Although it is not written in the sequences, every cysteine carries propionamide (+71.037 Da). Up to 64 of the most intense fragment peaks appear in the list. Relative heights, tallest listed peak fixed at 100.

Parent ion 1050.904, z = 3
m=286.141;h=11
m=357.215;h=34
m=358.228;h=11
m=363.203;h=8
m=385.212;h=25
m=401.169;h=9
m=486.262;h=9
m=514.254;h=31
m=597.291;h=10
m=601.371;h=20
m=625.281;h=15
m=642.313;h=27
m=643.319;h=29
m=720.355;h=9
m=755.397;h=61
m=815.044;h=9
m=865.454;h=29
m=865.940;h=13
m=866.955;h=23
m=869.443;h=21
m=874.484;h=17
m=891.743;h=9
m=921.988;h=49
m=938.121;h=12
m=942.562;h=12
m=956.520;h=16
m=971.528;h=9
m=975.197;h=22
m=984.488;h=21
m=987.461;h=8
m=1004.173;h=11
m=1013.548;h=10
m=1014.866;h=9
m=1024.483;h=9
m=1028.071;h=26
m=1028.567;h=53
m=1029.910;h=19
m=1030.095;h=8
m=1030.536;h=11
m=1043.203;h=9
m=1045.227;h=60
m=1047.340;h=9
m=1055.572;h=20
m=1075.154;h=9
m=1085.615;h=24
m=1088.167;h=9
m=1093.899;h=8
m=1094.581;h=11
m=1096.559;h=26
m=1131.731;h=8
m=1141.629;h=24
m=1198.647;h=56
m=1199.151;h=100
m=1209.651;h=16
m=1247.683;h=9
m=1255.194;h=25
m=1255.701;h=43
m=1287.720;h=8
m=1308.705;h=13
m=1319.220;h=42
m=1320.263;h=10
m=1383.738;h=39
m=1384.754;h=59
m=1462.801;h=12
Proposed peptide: IDGVEQLNNILVIGM(+15.99)TNRPDLIDEALLR (prob. 80%); IDGVEQLNNILVIGMTNRP(+15.99)DLIDEALLR (prob. 5%)
Species: Homo sapiens
Measured neutral mass: 3149.690 Da
Ions assigned (first sequence): [(286.14, "b3"), (357.22, "a4"), (385.21, "b4"), (401.17, "internal DGVE"), (514.25, "b5"), (601.37, "y5"), (625.28, "b6-NH3"), (642.31, "b6"), (755.40, "b7"), (865.45, "y15(2+)"), (869.44, "b8"), (921.99, "y16(2+)"), (942.56, "y8"), (971.53, "y17(2+)"), (1028.07, "y18(2+)"), (1028.57, "y18(2+) iso1"), (1045.23, "prec-NH3(3+)"), (1096.56, "b10"), (1141.63, "y20(2+)"), (1198.65, "y21(2+)"), (1199.15, "y21(2+) iso1"), (1209.65, "b11"), (1255.19, "y22(2+)"), (1255.70, "y22(2+) iso1"), (1308.71, "b12"), (1319.22, "y23(2+)"), (1383.74, "y24(2+)")]

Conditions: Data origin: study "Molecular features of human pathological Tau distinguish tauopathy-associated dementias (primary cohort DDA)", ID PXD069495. Material from Homo sapiens was analysed. Sample details: material: cerebral cortex; clinical group: chronic traumatic encephalopathy; extract: sarkosyl-insoluble fraction. Digestion protease: trypsin. Tandem mass spectra were obtained on timsTOF Pro.